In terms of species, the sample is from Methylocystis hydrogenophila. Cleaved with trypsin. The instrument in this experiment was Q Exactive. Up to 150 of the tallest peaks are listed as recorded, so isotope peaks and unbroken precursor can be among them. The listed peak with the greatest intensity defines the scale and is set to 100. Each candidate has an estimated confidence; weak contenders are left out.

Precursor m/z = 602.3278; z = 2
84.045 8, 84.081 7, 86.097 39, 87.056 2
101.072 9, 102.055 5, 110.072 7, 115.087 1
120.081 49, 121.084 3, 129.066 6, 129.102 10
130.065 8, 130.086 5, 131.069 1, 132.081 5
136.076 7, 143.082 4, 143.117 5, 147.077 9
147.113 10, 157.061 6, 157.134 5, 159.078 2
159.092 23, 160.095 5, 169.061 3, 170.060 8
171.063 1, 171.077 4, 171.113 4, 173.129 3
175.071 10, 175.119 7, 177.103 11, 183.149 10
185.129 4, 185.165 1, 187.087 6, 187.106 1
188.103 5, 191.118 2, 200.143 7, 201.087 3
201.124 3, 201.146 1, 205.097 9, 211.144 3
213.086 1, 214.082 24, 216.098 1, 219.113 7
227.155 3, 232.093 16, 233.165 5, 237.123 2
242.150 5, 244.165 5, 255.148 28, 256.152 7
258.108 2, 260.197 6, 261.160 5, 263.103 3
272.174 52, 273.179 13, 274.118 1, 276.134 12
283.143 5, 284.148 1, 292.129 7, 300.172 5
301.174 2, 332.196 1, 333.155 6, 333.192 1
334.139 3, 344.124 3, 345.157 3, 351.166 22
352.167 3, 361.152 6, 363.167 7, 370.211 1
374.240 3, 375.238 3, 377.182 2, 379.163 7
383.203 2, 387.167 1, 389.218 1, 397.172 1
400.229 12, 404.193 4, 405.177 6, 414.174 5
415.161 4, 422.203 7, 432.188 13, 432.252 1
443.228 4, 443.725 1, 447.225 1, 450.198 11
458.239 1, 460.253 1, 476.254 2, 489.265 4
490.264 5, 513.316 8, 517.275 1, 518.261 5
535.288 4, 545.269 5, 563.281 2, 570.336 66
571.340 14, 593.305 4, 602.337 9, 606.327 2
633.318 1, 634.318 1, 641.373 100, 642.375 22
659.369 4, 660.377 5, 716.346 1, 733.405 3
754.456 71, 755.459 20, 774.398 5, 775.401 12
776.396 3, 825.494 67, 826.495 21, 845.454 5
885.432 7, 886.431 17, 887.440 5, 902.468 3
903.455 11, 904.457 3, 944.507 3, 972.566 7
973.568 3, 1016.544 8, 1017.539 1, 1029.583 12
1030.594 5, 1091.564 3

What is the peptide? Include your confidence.
- SSGFALAGLQPR [99%]

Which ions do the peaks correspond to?
y6 641.37; y7 754.46; y8 825.49; y5 570.34; y2 272.17; imm. F 120.08; imm. L/I 86.10; y2-NH3 255.15; b3-H2O 214.08; a4 351.17; y6 iso1 642.38; y8 iso1 826.50; y7 iso1 755.46; b3 232.09; y5 iso1 571.34; b5-H2O 432.19; y2 iso1 273.18; y3 400.23; internal GFA 276.13; y10 1029.58; b5 450.20; internal GF-CO 177.10; b2 175.07; internal GF 205.10; a2 147.08; imm. Q 101.07; y4 513.32; imm. Q-NH3 84.05; y9 972.57; internal SGF 292.13; internal FA 219.11; y1 175.12; y2-NH3 iso1 256.15; b4 379.16; a5 422.20; internal SGFA 363.17; internal AG 129.07; b2-H2O 157.06; b4-H2O 361.15; internal LQ 242.15; y10 iso1 1030.59; b6-H2O 545.27; internal GL-CO 143.12; internal AL-CO 157.13; internal GL 171.11; internal AL 185.13; a6 535.29; imm. F iso1 121.08; a4 iso1 352.17; y9 iso1 973.57; internal FA-CO 191.12; a7 606.33; b6 563.28; y3-NH3 383.20; b7 634.32; internal AGLQ 370.21; internal GFAL 389.22; internal SGF-H2O 274.12; internal FAL 332.20

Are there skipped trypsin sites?
None were missed.

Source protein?
Anti-sigma factor antagonist (EHO51_01615, A0A3G8M332, Methylocystis rosea), residues 73 to 84.